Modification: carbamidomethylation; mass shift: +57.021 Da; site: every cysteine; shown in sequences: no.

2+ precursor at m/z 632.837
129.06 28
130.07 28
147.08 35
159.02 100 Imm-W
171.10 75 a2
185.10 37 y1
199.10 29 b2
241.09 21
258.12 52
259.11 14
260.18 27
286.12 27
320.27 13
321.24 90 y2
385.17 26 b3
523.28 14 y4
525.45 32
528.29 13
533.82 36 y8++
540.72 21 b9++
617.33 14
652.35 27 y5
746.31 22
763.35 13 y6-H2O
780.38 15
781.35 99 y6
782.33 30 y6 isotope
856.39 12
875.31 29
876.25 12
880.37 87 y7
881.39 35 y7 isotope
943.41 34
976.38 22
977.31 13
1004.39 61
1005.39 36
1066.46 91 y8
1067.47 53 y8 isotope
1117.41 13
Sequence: VVWVEESDK[Label:13C(6)15N(2)]R[Label:13C(6)15N(4)] [0.99]
Explained intensity: 60%
Order not fixed by the main ion series: S7-D8

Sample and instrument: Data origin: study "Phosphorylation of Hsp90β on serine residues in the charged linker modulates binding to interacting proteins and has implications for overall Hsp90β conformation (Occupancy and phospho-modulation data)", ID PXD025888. Sample species: Homo sapiens. The instrument in this experiment was Orbitrap Fusion. Low-resolution MS/MS; allow 0.5 m/z on fragment masses.